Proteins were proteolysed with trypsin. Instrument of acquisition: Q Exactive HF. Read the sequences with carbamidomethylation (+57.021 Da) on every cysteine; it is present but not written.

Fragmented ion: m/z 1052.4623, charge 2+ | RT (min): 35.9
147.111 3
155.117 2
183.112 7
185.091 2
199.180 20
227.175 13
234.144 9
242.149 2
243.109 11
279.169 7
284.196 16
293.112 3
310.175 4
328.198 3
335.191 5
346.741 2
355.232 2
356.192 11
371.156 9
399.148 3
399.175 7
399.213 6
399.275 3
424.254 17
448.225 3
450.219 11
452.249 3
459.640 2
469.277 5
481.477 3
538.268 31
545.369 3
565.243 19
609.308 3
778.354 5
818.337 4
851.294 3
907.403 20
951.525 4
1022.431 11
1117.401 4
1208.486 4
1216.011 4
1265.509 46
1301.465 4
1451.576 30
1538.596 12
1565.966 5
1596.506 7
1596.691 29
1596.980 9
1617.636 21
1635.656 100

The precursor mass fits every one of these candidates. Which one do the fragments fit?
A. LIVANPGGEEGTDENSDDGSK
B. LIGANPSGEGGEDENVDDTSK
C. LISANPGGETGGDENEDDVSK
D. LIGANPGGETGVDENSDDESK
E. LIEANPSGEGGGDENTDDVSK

Choice B, LIGANPSGEGGEDENVDDTSK. Looking at matched b and y ions, we get 3 for A, 18 for B, 5 for C, 9 for D and 6 for E.

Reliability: confident
Peak assignments: 147.111 y1, 234.144 y2, 335.191 y3, 450.219 y4, 565.243 y5, 778.354 y7, 907.403 y8, 1022.431 y9, 1208.486 y11, 1265.509 y12, 1451.576 y14, 1538.596 y15, 1635.656 y16, 818.337 y16^2+, 227.175 b2, 284.196 b3, 355.232 b4, 469.277 b5, 1617.636 y16-H2O, 452.249 b5-NH3, 199.180 a2, 185.091 int. PS, 242.149 int. IGA, 243.109 int. GAN, 356.192 int. IGAN, 371.156 int. PSGE